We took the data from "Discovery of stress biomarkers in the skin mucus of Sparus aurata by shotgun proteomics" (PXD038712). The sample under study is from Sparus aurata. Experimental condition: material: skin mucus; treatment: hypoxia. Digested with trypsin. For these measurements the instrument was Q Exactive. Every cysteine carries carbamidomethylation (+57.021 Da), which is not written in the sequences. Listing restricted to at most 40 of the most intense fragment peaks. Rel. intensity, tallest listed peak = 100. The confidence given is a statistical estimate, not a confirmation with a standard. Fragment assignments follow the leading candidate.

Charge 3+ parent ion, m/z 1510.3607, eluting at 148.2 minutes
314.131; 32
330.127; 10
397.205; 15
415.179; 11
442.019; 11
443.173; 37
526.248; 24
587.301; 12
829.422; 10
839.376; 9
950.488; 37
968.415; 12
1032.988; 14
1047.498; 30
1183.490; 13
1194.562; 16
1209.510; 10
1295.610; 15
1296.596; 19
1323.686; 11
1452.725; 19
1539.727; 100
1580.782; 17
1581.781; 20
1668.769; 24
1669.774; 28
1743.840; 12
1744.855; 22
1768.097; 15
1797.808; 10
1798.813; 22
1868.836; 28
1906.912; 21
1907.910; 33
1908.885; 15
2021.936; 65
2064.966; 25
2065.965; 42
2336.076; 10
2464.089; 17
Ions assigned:
- y5, 587.30
- y7, 829.42
- y9, 1047.50
- y10, 1194.56
- y11, 1295.61
- y13, 1539.73
- y14, 1668.77
- y15, 1797.81
- y16, 1868.84
- y18, 2064.97
- y18++, 1032.99
- b9, 950.49
- b12, 1323.69
- b13, 1452.73
- b14, 1580.78
- b15, 1743.84
- b16, 1906.91
- b17, 2021.94
- b21, 2464.09
- int. DPT, 314.13
- int. EEA, 330.13
- int. EPVA, 397.21
- int. PTDE, 443.17
- int. PVAEE, 526.25
- b14 iso1, 1581.78
- y14 iso1, 1669.77
- b15 iso1, 1744.86
- y15 iso1, 1798.81
- b16 iso1, 1907.91
- y18 iso1, 2065.97
Matches:
1. ISVEEALAHPYLEQYYDPTDEPVAEEPFTFSMELDDLPK as its M+1 isotope (fairly confident)
Formula: C206H299N43O70S | Explained intensity: 86% | Species: Sparus aurata